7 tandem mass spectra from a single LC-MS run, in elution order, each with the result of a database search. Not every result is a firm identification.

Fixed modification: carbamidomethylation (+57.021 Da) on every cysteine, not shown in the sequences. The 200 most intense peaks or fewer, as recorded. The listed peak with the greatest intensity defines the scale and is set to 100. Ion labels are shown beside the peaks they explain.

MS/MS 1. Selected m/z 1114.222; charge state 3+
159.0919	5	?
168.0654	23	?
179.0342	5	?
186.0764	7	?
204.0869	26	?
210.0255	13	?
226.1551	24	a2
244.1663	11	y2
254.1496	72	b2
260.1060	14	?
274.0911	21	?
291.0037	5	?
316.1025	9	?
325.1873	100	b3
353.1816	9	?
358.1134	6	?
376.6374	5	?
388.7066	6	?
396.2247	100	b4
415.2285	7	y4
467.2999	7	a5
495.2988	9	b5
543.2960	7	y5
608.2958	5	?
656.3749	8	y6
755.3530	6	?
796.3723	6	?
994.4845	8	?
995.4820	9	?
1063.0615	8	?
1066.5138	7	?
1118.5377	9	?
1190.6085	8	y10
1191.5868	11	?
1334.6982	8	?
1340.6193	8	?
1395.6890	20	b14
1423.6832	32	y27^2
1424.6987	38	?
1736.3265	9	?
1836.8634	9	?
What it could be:
1. [Delta:H(2)C(2)]-VQAAVGPMTESLGQGQGQAAKDYIEELQGNPK [low]

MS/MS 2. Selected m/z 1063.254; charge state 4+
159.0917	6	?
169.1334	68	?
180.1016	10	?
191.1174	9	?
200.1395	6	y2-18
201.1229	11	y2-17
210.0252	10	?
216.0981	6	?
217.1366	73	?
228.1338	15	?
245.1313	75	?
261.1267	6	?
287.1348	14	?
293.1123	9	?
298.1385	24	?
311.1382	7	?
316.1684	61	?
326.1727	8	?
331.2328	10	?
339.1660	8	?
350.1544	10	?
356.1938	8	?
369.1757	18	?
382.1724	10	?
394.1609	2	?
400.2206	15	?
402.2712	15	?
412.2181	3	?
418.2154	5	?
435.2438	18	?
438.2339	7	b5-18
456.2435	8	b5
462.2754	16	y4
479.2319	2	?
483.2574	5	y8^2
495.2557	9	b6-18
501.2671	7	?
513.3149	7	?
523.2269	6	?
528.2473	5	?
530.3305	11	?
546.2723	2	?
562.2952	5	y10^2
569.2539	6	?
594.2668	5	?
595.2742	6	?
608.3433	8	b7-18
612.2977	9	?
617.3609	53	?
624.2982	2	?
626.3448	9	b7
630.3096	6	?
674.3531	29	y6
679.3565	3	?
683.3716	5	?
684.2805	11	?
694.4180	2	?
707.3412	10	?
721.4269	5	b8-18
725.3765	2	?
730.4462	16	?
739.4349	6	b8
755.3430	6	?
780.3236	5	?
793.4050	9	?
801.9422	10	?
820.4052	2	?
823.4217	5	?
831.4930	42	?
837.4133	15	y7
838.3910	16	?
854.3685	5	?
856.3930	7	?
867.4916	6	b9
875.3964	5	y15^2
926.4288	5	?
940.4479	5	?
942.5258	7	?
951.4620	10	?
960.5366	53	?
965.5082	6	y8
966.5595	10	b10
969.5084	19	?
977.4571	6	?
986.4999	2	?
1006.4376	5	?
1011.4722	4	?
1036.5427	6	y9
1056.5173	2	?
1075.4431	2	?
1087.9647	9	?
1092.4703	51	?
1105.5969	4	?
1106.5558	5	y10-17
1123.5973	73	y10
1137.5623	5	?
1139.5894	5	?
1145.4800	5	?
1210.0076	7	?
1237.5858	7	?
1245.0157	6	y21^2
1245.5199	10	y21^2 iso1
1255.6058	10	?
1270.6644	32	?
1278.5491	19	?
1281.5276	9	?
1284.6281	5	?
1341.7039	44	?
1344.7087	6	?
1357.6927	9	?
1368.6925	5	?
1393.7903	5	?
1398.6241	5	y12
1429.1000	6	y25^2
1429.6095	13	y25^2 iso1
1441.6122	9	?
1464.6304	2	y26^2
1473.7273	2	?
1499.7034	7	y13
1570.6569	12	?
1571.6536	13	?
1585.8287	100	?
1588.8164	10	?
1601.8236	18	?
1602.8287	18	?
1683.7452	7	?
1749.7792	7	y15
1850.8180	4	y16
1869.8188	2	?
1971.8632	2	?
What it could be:
1. GLIGDGLIQVQVQAPAEAAEDYCTSYTDCSAKYPDLMAK at M+1 [high]
Source protein: Protein LEG1 homolog (LOC106607754, A0A1S3S853)

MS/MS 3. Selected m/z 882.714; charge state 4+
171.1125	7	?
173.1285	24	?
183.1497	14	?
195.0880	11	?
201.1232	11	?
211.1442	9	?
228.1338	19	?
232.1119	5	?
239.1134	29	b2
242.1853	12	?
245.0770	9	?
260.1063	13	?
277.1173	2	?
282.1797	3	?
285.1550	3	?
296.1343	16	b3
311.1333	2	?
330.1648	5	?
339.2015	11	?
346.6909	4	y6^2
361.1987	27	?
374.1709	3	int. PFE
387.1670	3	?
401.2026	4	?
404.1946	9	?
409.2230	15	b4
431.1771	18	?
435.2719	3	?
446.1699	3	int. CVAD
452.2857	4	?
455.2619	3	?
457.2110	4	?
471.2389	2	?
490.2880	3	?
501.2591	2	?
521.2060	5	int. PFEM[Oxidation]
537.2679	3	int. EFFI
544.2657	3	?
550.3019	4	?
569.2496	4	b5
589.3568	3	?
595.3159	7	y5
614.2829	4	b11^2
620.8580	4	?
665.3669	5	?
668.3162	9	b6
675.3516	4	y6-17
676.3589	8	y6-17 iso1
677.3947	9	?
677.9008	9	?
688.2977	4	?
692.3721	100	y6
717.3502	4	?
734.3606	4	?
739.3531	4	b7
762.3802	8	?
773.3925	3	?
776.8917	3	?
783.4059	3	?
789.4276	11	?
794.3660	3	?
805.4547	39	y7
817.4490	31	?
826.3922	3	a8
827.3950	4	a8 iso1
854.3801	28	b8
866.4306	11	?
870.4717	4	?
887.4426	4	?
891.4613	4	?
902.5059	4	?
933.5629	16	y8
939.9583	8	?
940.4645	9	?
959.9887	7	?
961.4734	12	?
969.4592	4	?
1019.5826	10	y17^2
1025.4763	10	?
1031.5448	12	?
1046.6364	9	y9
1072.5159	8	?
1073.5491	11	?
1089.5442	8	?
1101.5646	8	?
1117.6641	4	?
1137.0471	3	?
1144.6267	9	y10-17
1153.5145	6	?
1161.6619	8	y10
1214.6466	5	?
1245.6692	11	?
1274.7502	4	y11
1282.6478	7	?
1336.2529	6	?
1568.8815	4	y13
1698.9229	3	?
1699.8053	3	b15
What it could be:
1. THGICVADPFEM[Oxidation]IVLKEFFIDLKLPYSAVR at M+3 [very high]

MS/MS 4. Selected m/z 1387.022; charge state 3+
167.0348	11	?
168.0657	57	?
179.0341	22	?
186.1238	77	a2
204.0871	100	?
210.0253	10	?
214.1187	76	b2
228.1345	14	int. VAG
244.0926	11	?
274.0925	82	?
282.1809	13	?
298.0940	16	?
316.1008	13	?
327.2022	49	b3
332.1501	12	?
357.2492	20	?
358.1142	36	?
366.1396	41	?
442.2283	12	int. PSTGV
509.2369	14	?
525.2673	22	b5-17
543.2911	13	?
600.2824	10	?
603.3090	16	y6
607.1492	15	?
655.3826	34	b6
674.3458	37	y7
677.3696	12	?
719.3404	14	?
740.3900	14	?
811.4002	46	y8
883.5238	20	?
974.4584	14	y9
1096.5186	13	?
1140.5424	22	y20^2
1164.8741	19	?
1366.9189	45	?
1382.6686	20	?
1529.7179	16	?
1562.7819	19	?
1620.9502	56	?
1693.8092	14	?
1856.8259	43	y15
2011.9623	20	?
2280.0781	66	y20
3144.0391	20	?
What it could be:
1. NVITNIGSAYNPSTGVFAAPVAGVYYFN[Deamidated]FFYHAGGNEVK at M+2 [low]
2. NVITNIGSAYNPSTGVFAAPVAGVYYFNFFYHAGGNEVK at M+3 [very low]
Either deamidation, or the instrument picked a heavier isotope.

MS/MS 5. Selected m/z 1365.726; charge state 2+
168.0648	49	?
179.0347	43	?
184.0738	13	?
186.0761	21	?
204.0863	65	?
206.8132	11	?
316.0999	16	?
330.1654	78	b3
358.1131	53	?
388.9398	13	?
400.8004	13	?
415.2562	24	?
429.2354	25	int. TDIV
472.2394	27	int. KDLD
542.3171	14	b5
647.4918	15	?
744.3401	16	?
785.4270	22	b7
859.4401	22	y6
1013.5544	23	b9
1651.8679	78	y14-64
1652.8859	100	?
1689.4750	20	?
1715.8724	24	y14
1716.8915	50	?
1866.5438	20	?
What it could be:
1. ITDIVKDLDPDTAM[Oxidation]VLINYIFFR at M+2 [low]

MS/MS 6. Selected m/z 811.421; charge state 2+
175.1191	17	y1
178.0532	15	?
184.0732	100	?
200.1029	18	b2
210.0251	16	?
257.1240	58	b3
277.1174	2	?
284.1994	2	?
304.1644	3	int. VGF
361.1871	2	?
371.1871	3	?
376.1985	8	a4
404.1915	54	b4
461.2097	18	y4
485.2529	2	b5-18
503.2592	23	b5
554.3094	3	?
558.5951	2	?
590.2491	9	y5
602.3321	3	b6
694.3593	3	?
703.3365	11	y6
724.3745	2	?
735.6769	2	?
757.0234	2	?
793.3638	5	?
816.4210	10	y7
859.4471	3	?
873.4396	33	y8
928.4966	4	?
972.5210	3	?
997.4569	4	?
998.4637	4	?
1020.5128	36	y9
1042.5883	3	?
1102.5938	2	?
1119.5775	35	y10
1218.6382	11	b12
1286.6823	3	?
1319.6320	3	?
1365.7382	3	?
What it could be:
1. [Carbamyl]-GVGFVVFGLIEGNDR [high]
Source protein: LOW QUALITY PROTEIN: complement C3 (LOC106586139, A0A1S3PMF1)

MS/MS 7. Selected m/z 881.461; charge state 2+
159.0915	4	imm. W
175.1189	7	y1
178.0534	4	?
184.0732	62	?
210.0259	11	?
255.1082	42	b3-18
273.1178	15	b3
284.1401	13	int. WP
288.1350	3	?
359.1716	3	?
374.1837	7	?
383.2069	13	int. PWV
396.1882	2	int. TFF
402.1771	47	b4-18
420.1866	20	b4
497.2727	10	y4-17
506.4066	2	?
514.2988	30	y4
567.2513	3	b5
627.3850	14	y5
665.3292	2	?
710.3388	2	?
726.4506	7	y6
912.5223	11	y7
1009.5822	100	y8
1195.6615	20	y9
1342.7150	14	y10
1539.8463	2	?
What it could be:
1. [Carbamyl]-AGTFFWPWVIPLER [high]

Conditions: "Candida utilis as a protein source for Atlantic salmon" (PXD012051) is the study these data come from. Source organism: Salmo salar. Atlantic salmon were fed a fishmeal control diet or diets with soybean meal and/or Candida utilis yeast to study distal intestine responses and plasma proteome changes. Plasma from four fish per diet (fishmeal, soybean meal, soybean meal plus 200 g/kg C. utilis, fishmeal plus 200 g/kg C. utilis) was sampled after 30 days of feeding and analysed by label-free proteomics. The sample: material: blood plasma. Digest: trypsin. The instrument in this experiment was Q Exactive.